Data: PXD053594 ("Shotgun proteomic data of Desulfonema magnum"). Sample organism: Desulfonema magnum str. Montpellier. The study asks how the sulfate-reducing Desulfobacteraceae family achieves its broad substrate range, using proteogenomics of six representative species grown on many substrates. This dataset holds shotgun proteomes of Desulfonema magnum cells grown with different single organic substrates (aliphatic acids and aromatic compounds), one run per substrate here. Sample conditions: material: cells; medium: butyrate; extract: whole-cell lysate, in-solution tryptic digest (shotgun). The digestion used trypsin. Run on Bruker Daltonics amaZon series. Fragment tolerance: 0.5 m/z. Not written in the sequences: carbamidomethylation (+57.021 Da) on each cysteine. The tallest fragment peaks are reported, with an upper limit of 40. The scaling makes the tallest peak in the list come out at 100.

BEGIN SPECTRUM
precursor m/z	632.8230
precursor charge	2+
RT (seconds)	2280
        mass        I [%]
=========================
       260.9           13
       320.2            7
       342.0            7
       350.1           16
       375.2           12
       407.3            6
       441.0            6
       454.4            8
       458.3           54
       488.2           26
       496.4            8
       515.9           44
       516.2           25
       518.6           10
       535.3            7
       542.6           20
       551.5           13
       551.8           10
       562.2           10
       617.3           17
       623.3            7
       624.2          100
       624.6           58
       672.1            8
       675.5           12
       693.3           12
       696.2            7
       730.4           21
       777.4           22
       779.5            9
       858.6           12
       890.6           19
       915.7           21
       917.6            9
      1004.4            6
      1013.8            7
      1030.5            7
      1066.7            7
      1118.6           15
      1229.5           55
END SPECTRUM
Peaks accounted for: y2 +NK at 260.9 | y3 +N at 375.2 | y4 +I at 488.2 | y5 +E at 617.3 | y6 +L at 730.4 | y7 +K at 858.6 | y8 +G at 915.7 | y8^2+ at 458.3 | y9 +D at 1030.5 | y9^2+ at 515.9 | y10^2+ +A at 551.5 | b3 +YAD at 350.1 | b4 +G at 407.3 | b5 +K at 535.3 | b7 +LE at 777.4 | b8 +I at 890.6 | b9 +N at 1004.4 | b10 +N at 1118.6 | p-H2O^2+ at 624.2
Candidate: YADGKLEINNK (almost certain, 99%)
Modifications: none
Calculated monoisotopic mass: 1263.6459 Da
Precursor error: -11.4 ppm
Explained intensity: 59%
Bonds covered: 10 of 10
Protein: Sulfite reductase, dissimilatory-type, subunit alpha (dsrA, A0A975GRQ8)
Location: 291-301
Taxon: Desulfonema magnum
Order not fixed by the main ion series: none